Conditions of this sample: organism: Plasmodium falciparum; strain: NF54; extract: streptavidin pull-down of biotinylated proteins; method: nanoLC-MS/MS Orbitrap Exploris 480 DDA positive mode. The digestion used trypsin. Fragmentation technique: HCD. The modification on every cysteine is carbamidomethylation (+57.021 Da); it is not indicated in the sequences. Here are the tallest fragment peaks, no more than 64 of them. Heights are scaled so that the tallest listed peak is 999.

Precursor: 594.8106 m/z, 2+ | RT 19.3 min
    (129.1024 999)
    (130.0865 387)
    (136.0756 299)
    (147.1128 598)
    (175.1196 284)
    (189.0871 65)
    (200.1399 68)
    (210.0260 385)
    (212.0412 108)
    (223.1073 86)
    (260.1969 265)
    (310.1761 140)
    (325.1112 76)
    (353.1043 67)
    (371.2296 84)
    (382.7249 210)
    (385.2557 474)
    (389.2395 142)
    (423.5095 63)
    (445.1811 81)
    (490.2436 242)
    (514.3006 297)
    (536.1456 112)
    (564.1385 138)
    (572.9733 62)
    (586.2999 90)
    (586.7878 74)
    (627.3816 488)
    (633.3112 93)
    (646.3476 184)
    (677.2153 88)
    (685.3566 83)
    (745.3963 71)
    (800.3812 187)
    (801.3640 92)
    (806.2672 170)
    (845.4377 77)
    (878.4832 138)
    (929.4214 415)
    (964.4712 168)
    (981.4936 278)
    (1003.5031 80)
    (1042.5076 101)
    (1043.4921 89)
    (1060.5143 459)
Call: KGEQLEDELK - 0.99
Molecular formula: C50H85N13O20; Calculated mass: 1187.6034 Da; Cleavages seen: 7 of 9; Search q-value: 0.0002; Observed mass: 1187.607 Da
Assigned peaks:
- y1-H2O, 129.1024
- y1, 147.1128
- y9, 1060.5143
- b8, 929.4214
- y1-NH3, 130.0865
- y2, 260.1969
- b7, 800.3812
- y3, 389.2395
- b9, 1042.5076
- y5, 633.3112
- prec-NH3++, 586.2999
- y9-NH3, 1043.4921
- y3-H2O, 371.2296
- b6, 685.3566
- y8, 1003.5031